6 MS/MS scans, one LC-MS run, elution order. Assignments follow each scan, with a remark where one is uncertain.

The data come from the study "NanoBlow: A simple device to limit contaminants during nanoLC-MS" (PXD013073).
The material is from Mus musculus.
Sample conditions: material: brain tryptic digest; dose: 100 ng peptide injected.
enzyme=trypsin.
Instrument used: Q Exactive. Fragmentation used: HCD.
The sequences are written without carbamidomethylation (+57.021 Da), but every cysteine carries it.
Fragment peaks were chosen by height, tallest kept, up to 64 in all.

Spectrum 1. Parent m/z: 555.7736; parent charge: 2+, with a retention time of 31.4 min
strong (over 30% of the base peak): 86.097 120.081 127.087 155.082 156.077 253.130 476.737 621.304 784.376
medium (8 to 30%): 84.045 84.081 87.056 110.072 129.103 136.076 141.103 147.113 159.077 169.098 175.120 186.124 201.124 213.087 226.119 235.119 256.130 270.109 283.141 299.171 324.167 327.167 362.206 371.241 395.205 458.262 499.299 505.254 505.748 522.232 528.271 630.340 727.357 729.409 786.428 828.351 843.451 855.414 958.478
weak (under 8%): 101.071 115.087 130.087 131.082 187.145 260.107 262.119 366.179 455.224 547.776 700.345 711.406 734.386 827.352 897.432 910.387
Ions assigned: {"y1": 156.08, "y2": 253.13, "y3": 324.17, "y4": 395.21, "y7": 727.36, "y8": 784.38, "y9": 855.41, "y10++": 476.74, "b2": 159.08, "b3": 256.13, "b4": 327.17, "y2-H2O": 235.12, "b5-H2O": 366.18, "a2": 131.08, "a4": 299.17, "internal-GPA": 226.12, "internal-GGF": 262.12, "internal-GPAG": 283.14, "imm Q-NH3": 84.05, "imm Q": 101.07, "imm H": 110.07, "imm F": 120.08}
Rank 1: TGPAGGFQAAPH (99%)

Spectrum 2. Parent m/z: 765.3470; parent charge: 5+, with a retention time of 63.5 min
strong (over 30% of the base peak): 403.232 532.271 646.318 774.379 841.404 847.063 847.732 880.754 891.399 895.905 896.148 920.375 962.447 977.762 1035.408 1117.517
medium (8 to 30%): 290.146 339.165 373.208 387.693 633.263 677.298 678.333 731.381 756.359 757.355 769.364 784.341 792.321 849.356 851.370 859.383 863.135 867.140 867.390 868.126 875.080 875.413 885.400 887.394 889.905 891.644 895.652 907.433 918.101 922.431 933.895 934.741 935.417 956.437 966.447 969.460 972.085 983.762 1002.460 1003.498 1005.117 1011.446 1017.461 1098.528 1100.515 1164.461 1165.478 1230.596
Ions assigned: {"y2": 290.15, "y3": 403.23, "y4": 532.27, "y5": 646.32, "y6": 774.38, "y6++": 387.69, "y9": 1117.52, "y10": 1230.60, "y16++": 969.46, "y21+++": 847.06, "y22+++": 880.75, "b26+++": 983.76, "y6-H2O": 756.36, "y6-NH3": 757.36, "b3-H2O": 339.17, "b6-H2O": 677.30, "b7-H2O": 792.32, "b8-H2O": 849.36, "b9-H2O": 920.38, "b10-H2O": 1035.41, "b11-H2O": 1164.46, "b12-H2O++": 633.26, "b17-H2O++": 933.90}
Rank 1: ELNSNHDGADETSEKEQQEAIEHIDEVQNEIDR selected as M+1 (65%); or ELNSNHDGADETSEKEQ(+0.98)QEAIEHIDEVQNEIDR (15%); or ELNSNHDGADETSEKEQQ(+0.98)EAIEHIDEVQNEIDR (5%)

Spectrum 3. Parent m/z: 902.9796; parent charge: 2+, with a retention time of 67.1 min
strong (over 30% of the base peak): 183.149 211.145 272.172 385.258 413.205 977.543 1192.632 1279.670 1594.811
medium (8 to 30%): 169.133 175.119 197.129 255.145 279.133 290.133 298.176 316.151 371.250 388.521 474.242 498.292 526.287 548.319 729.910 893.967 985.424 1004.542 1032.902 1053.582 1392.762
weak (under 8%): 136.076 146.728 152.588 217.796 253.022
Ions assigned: {"y1": 175.12, "y2": 272.17, "y3": 385.26, "y4": 548.32, "y8": 977.54, "y10": 1192.63, "y11": 1279.67, "y12": 1392.76, "y14": 1594.81, "b2": 211.15, "b3": 298.18, "b4": 413.21, "b5": 526.29, "y2-NH3": 255.15, "a2": 183.15, "a5": 498.29, "precursor-H2O++": 893.97, "internal-LSD": 316.15, "imm Y": 136.08}
Rank 1: PLSDISSQTQSIYIPR (99%)

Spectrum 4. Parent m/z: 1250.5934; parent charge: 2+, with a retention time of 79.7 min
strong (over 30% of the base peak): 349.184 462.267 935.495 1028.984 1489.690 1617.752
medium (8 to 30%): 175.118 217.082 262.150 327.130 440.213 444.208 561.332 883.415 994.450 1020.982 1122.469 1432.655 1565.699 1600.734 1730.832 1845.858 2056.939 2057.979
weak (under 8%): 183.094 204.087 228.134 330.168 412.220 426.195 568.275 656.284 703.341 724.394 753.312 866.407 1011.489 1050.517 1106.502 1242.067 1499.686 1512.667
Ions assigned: {"y1": 175.12, "y2": 262.15, "y3": 349.18, "y4": 462.27, "y5": 561.33, "y6": 724.39, "y8": 935.50, "y9": 1050.52, "y13": 1432.66, "y14": 1489.69, "y15": 1617.75, "y16": 1730.83, "y19": 2056.94, "y19++": 1028.98, "b2": 217.08, "b3": 330.17, "b4": 444.21, "b6": 656.28, "b8": 883.42, "b9": 1011.49, "y15-NH3": 1600.73, "b4-H2O": 426.20, "b7-NH3": 753.31, "b9-NH3": 994.45, "precursor-NH3++": 1242.07, "internal-LN": 228.13, "internal-NPD": 327.13, "internal-DLNP": 440.21, "internal-PDNLQ": 568.28}
Rank 1: TDLNPDNLQGGD(-18.01)DLDPNYVLSSR (45%); or TDLNPDNLQGGDD(-18.01)LDPNYVLSSR (45%)
Too few site-determining ions to place the modification firmly.

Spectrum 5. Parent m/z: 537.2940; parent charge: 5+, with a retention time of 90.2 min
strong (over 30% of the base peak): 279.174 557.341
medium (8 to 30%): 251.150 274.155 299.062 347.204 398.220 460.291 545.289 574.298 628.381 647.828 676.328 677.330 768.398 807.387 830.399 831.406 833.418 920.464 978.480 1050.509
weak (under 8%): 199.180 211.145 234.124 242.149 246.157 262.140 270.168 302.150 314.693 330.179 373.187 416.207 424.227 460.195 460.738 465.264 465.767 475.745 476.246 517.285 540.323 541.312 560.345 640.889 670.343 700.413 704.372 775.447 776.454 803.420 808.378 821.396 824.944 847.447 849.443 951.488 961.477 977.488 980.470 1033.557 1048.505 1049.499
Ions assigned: {"y2": 262.14, "y8": 961.48, "y10++": 574.30, "y11++": 647.83, "y12++": 704.37, "y14++": 768.40, "y15++": 824.94, "b8": 807.39, "b9": 920.46, "b9++": 460.74, "b10": 1033.56, "b10++": 517.29, "y6-NH3": 670.34}
Rank 1: VVAHMPGDIIIGALFSVHHQPTVDK selected as M+1 (90%)

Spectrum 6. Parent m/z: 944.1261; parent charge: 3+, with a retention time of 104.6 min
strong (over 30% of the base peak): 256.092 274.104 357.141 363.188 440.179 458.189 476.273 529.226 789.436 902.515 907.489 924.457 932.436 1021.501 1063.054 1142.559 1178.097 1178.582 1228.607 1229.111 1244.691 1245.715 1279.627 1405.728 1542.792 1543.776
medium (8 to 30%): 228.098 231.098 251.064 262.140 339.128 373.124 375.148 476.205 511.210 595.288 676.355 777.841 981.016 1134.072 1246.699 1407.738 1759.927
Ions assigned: {"y2": 262.14, "y3": 363.19, "y4": 476.27, "y6": 676.36, "y7": 789.44, "y8": 902.52, "y13": 1405.73, "y14": 1542.79, "y17++": 907.49, "y18++": 981.02, "y20++": 1142.56, "y21++": 1178.10, "y22++": 1228.61, "b3": 274.10, "b4": 375.15, "b5": 476.21, "b3-H2O": 256.09, "b4-H2O": 357.14, "b5-H2O": 458.19, "b6-H2O": 529.23, "y22++ 13C": 1229.11}
Rank 1: N(+0.98)GTTTACYFGTIHTDSSLILAEITDK (98%)